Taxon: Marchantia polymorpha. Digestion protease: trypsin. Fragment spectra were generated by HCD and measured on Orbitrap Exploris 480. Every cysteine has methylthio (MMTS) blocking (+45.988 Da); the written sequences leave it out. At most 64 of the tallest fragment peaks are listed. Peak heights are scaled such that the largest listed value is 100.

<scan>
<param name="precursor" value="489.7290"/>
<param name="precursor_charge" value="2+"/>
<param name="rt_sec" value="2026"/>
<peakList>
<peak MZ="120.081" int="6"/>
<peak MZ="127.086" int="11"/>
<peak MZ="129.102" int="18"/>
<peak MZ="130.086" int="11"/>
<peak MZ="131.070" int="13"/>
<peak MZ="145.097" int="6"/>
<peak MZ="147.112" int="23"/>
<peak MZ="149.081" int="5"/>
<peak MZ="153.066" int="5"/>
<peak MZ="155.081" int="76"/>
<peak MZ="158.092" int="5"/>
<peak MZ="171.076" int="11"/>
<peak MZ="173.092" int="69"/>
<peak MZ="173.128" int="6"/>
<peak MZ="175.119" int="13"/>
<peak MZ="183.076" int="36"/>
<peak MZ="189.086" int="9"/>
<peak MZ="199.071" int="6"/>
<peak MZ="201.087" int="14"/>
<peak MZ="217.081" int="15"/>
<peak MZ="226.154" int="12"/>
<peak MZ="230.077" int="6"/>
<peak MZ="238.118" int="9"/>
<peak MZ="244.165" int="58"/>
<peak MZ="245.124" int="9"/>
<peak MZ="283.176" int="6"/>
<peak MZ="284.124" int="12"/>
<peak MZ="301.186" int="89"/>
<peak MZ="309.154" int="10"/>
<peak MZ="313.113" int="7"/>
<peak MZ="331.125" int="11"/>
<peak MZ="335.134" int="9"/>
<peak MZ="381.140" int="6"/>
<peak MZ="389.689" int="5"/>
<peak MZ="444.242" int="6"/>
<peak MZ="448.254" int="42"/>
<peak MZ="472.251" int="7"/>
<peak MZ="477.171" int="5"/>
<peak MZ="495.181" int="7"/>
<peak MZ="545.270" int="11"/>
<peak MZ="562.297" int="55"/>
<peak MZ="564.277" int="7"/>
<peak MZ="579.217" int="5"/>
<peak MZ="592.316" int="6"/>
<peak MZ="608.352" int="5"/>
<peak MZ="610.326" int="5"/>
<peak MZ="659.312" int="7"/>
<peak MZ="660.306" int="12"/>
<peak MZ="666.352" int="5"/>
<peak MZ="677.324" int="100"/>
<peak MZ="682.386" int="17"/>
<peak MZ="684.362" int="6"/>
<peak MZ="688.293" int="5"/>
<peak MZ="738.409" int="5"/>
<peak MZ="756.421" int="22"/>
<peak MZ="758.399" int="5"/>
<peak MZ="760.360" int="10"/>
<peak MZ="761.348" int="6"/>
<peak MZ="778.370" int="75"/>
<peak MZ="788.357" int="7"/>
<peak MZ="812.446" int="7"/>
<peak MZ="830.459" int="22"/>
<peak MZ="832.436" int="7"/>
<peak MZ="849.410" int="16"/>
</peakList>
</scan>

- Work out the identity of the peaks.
  147.112 is y1+; 244.165 is y2+; 301.186 is y3+; 448.254 is y4+; 562.297 is y5+; 677.324 is y6+; 778.370 is y7+; 389.689 is y7++; 849.410 is y8+; 201.087 is b2+; 129.102 is y1-H2O+; 130.086 is y1-NH3+; 226.154 is y2-H2O+; 283.176 is y3-H2O+; 545.270 is y5-NH3+; 659.312 is y6-H2O+; 760.360 is y7-H2O+; 761.348 is y7-NH3+; 183.076 is b2-H2O+; 284.124 is b3-H2O+; 173.092 is a2+; 127.086 is internal-GP-CO; 155.081 is internal-GP; 189.086 is internal-TD-CO; 199.071 is internal-TD-H2O; 217.081 is internal-TD; 230.077 is internal-DN; 313.113 is internal-TDN-H2O; 331.125 is internal-TDN; 120.081 is imm. F

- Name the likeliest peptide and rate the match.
  EATDNFGPK - near certain

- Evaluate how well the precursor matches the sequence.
  The computed m/z is 489.7300; the error is therefore -2.0 ppm.

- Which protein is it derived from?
  Protein kinase domain-containing protein (Mp_7g17560, A0AAF6C0T5), residues 69 to 77.